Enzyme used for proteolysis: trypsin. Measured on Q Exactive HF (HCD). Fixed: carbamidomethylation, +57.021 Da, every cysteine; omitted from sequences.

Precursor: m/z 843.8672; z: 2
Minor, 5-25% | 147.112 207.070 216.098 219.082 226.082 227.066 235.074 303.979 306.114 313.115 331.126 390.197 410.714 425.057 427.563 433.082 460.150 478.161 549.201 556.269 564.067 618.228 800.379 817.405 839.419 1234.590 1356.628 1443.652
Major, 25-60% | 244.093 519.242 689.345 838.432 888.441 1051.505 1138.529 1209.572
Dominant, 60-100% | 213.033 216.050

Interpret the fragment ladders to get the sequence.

Charge 2+ and m/z 843.8672 put the neutral mass of the precursor at 1685.720 Da.

y ladder (C-terminus first), start = water + proton (19.018):
y1 147.112: +128.094 = K
y3 390.197: +243.085 = maybe D + Q, or E + N, or G + W; order not shown
y4 519.242: +129.045 = E
y6 689.345: +170.103 = maybe A + V, or G + L/I; order not shown
y7 817.405: +128.060 = Q
y8 888.441: +71.036 = A
y9 1051.505: +163.064 = Y
y10 1138.529: +87.024 = S
y11 1209.572: +71.043 = A
y13 1443.652: +234.080 = maybe M(+15.99) + S; order not shown
The last y ion falls 243.08 short of MH+, which corresponds to maybe D + Q, or E + N; order not shown

From the N-terminus, the b series, with one proton (1.007) as its origin:
b2 244.093: +243.086 = maybe D + Q, or E + N, or G + W; order not shown
b3 331.126: +87.033 = S
b4 478.161: +147.035 = M(+15.99)
b5 549.201: +71.040 = A

Putting the steps together: [gap 243.086]SM[+15.9949]ASYAQ[gap 170.103]E[gap 243.085]K. This is not a full sequence.

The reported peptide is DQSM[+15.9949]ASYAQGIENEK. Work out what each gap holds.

Gap 243.086 -> DQ (243.086)
Gap 170.103 -> GI (170.106)
Gap 243.085 -> NE (243.086)
Total: 1685.720 Da calculated, 1685.720 Da from the precursor.

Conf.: secure, 99%
Assignments: 147.112 [y1], 390.197 [y3], 519.242 [y4], 689.345 [y6], 817.405 [y7], 888.441 [y8], 1051.505 [y9], 1138.529 [y10], 1209.572 [y11], 1356.628 [y12], 1443.652 [y13], 244.093 [b2], 331.126 [b3], 478.161 [b4], 549.201 [b5], 800.379 [y7-NH3], 226.082 [b2-H2O], 227.066 [b2-NH3], 313.115 [b3-H2O], 460.150 [b4-H2O], 618.228 [b6-H2O], 216.098 [a2], 219.082 [int M[+15.9949]A], 235.074 [int SM[+15.9949]], 306.114 [int SM[+15.9949]A]